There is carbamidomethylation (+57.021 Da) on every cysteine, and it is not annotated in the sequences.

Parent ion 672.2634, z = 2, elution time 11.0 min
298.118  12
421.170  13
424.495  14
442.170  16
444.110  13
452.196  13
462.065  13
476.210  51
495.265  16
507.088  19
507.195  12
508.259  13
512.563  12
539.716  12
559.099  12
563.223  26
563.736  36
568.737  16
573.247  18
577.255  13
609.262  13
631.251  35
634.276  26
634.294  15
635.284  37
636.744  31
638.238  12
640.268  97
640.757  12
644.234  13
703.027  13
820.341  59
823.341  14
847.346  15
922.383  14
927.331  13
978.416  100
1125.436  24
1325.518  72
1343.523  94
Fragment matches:
476.210,y4
577.255,y5
634.276,y6
820.341,y8
978.416,y10
1125.436,y11
563.223,y11^2
636.744,y12^2
452.196,y9-H2O^2
1343.523,precursor
Proposed peptide: AM[Oxidation]M[Oxidation]GTGEGTGEDR
Reliability: near certain
Calculated monoisotopic mass: 1342.5129 Da; Precursor error: -0.5 ppm; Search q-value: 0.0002; Source protein: Cell division protein FtsZ (ftsZ, B8H080); Protein positions: 227-239; Organism: Caulobacter vibrioides; Neutral mass: 1342.512 Da; Residues the ladder does not order: G4-T5, G6-E7, G10-R13

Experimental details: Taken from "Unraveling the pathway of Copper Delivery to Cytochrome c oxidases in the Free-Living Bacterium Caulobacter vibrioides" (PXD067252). The sample was sourced from Caulobacter vibrioides NA1000. Washed cell pellets lysed by pressure disruption with 0.01% SDS; FASP with DTT/iodoacetamide and overnight trypsin digestion; nanoElute C18 25 cm nano-LC coupled to timsTOF Pro, DDA-PASEF, Mascot search. Sample conditions: strain: NA1000; material: whole cells. Protease: trypsin. These spectra were measured on timsTOF Pro.